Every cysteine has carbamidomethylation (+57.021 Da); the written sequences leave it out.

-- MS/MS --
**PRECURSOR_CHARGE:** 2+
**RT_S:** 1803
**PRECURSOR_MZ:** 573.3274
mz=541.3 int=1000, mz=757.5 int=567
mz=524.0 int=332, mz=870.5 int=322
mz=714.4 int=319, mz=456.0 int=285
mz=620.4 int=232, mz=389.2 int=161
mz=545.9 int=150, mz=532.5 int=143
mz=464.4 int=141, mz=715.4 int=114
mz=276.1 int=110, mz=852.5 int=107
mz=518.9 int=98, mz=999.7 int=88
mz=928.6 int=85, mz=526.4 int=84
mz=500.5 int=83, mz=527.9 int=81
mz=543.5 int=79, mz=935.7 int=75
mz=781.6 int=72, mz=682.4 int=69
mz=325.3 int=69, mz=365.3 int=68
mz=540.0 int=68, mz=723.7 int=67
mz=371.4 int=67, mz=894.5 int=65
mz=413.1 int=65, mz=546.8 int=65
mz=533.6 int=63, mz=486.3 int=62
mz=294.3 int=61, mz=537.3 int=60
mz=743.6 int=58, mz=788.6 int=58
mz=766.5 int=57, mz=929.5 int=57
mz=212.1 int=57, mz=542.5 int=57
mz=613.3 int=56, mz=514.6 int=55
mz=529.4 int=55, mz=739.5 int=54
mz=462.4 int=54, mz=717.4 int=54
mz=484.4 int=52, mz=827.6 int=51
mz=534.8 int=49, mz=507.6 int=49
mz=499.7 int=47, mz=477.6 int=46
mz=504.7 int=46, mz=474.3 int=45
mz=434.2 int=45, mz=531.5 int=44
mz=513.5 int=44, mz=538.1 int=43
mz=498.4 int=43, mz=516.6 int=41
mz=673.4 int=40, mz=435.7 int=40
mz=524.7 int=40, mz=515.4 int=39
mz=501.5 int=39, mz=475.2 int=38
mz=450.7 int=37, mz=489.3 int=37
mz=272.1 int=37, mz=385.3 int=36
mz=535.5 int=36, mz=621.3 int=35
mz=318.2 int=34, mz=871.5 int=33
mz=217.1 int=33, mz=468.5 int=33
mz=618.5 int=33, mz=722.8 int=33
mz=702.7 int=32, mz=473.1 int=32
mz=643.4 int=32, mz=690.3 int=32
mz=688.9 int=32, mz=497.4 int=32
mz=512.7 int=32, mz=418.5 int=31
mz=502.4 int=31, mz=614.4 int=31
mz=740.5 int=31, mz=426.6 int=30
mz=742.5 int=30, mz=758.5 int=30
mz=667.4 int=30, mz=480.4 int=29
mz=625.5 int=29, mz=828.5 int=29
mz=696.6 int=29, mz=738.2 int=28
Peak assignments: {"y2": 294.3, "y3": 365.3, "y4": 464.4, "y6": 620.4, "y7": 757.5, "y8": 870.5, "b2": 276.1, "b3": 389.2, "b4": 526.4, "b6": 682.4, "b7": 781.6, "b8": 852.5, "b9": 999.7, "y6 isotope": 621.3, "y7 isotope": 758.5, "y8 isotope": 871.5}
Call: M(+15.99)KIHGVVAFK
Certainty: high
Other candidates: none
Mods: oxidation on M1; Calculated mass: 1144.6427 Da; Precursor mass error: -2.1 ppm; Share of listed intensity explained: 27%; Bond coverage: 7 of 9; Measured neutral mass: 1144.640 Da; Stretches of unproven order: M1-K2, G5-V6

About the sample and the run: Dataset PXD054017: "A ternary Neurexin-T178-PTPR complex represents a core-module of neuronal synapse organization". Species in the dataset: Mus musculus and Rattus norvegicus. Recorded for this sample: material: brain membrane fraction; treatment: affinity purification with anti-NRX1A; method: Orbitrap Elite, CID top10. Protease used: trypsin. MS2 fragmentation method: CID. Fragments were measured at unit resolution, so match them within 0.5 m/z.